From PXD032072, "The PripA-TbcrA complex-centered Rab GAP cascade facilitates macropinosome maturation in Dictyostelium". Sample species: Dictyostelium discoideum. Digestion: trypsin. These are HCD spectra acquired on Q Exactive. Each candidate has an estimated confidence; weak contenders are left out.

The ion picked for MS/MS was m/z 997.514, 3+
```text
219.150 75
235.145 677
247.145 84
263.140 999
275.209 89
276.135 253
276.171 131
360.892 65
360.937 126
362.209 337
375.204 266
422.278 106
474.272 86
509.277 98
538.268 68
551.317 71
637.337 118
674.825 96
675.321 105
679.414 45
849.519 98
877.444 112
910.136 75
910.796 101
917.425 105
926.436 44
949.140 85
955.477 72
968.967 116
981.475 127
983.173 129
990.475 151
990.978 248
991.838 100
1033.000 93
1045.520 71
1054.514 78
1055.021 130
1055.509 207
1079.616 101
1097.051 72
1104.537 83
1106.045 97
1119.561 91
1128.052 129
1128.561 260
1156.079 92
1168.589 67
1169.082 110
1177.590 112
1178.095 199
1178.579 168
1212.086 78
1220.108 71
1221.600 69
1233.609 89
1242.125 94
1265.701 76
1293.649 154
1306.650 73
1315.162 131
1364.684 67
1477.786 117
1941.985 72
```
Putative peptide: VYVFQVFKPSDLTYWTEGLKEFKK plus a calcium ion in place of two protons (+37.947 Da), site not determined - fairly high
Taxon: Dictyostelium discoideum
Annotated peaks: 275.209 is y2 | 422.278 is y3 | 551.317 is y4 | 679.414 is y5 | 849.519 is y7 | 1079.616 is y9 | 1265.701 is y10 | 990.475 is y16++ | 1054.514 is y17++ | 1128.052 is y18++ | 1177.590 is y19++ | 1315.162 is y21++ | 1364.684 is y22++ | 910.136 is y22+++ | 263.140 is b2 | 362.209 is b3 | 509.277 is b4 | 637.337 is b5 | 674.825 is b11++ | 981.475 is y16-H2O++ | 1045.520 is y17-H2O++ | 1119.561 is y18-NH3++ | 1168.589 is y19-H2O++ | 1169.082 is y19-NH3++ | 1306.650 is y21-NH3++ | 1212.086 is b20-NH3++ | 235.145 is a2 | 991.838 is precursor-NH3+++ | 219.150 is VF-CO internal | 247.145 is VF internal | 276.135 is FQ internal | 276.171 is FK internal | 375.204 is VFQ internal | 474.272 is VFQV internal | 538.268 is YVFQ internal | 675.321 is b11++ 13C | 990.978 is y16++ 13C | 1055.021 is y17++ 13C | 1128.561 is y18++ 13C | 1178.095 is y19++ 13C